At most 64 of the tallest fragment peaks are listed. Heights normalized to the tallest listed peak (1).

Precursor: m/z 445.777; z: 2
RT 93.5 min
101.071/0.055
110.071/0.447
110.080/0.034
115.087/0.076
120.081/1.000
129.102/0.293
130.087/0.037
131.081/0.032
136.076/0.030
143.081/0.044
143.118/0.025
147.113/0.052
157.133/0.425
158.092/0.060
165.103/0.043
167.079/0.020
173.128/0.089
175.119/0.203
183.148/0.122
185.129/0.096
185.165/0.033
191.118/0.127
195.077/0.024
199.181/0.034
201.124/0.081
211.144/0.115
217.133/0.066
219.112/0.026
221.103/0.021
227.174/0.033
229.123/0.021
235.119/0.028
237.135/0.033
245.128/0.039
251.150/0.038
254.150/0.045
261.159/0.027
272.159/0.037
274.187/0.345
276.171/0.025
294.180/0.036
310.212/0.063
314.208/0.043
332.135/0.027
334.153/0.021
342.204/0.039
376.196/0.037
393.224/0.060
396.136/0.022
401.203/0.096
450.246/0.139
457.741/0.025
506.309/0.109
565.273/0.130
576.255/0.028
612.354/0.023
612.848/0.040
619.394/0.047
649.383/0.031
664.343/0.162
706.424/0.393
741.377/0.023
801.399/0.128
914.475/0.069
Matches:
* AISLLFAR, confident, 99%
Elemental formula: C42H71N11O10 | Calculated monoisotopic mass: 889.5385 Da | Bond coverage: 5 of 7 | From protein: Short-chain dehydrogenase putative 3-oxoacyl-(Acyl-carrier-protein) reductase (Rmet_4646, Q1LEB8)
Marked peaks:
F immonium: 120.081
a2: 157.133
y6: 706.424
y1: 175.119
y4: 506.309
b2: 185.129
internal IS-CO: 173.128
internal IS: 201.124
y3: 393.224
y1-NH3: 158.092
y5: 619.394
b3-H2O: 254.150
internal ISL: 314.208
y3-NH3: 376.196
b3: 272.159
internal LL-CO: 199.181
internal LL: 227.174
internal LF: 261.159
Probably mixed in: AFQM(ox)HPFKPLVLHVDFQR, 5+, precursor 446.04. Ions: b2 219.112, y3 450.246, y4 565.273, y5 664.343, y6 801.399

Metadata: The sample analysed here came from Cupriavidus metallidurans CH34. The sample was digested using trypsin. Acquisition: HCD on Orbitrap Exploris 480.